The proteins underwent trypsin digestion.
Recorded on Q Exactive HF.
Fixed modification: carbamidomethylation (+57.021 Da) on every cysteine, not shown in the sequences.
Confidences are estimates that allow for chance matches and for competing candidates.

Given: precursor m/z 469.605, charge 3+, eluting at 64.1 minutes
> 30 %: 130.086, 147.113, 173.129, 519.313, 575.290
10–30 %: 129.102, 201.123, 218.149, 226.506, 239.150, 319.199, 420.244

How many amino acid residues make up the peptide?
13 residues.

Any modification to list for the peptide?
None to report.

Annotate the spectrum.
- y(1)-H2O, 129.102
- y(1)-NH3, 130.086
- y(1), 147.113
- y(2)-NH3, 201.123
- y(2), 218.149
- b(2)-NH3, 239.150
- y(3), 319.199
- y(4), 420.244
- y(5), 519.313
- b(5), 575.290

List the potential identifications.
1) VRGFDITVVTTAK - near certain

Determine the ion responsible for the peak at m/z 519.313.
m/z 519.313 is y(5): the last 5 residues (VTTAK), charge 1+.

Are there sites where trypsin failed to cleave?
The number of missed sites is 1: after R2.